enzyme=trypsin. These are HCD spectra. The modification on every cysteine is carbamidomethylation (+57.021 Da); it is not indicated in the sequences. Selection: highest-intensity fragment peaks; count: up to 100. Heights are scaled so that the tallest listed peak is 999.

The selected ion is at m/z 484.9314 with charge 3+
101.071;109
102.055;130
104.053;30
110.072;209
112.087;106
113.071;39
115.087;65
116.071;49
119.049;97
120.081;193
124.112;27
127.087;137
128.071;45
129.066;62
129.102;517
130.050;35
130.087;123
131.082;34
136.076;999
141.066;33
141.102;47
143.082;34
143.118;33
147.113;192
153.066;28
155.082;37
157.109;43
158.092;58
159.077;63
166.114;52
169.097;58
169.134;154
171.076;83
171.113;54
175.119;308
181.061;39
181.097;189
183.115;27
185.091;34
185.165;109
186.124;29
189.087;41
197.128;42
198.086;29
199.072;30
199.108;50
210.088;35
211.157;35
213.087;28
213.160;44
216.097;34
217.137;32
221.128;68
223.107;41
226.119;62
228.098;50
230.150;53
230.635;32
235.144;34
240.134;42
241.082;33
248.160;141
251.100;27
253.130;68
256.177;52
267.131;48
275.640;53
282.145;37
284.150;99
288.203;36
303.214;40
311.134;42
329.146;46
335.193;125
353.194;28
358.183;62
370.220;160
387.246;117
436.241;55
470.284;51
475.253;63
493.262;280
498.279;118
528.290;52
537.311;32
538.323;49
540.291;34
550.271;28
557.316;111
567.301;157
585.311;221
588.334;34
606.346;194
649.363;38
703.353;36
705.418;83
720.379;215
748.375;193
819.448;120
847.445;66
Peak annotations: 147.113 is y1 +K | 248.160 is y2 +T | 335.193 is y3 +S | 436.241 is y4 +T | 493.262 is y5 +G | 606.346 is y6 +I | 705.418 is y7 +V | 256.177 is b2 +RV | 370.220 is b3 +N | 498.279 is b4 +Q | 585.311 is b5 +S | 748.375 is b6 +Y | 847.445 is b7 +V | 129.102 is y1-H2O | 130.087 is y1-NH3 | 230.150 is y2-H2O | 116.071 is y2-NH3++ | 475.253 is y5-H2O | 588.334 is y6-H2O | 120.081 is b2-NH3++ | 353.194 is b3-NH3 | 567.301 is b5-H2O | 470.284 is a4 | 557.316 is a5 | 720.379 is a6 | 819.448 is a7 | 131.082 is internal GT-CO | 141.066 is internal GT-H2O | 143.118 is internal IG-CO | 159.077 is internal GT | 171.076 is internal TS-H2O | 171.113 is internal IG | 185.165 is internal VI-CO | 189.087 is internal TS | 198.086 is internal QS-H2O | 213.160 is internal VI | 216.097 is internal QS | 101.071 is Imm-Q | 112.087 is Imm-R-NH3 | 136.076 is Imm-Y
Assignment: RVNQSYVIGTSTK 0.99
Mods: none
Formula: C62H105N19O21
Matched intensity: 60%
Bonds covered: 11 of 12
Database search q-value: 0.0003
Order taken from the database: R1-V2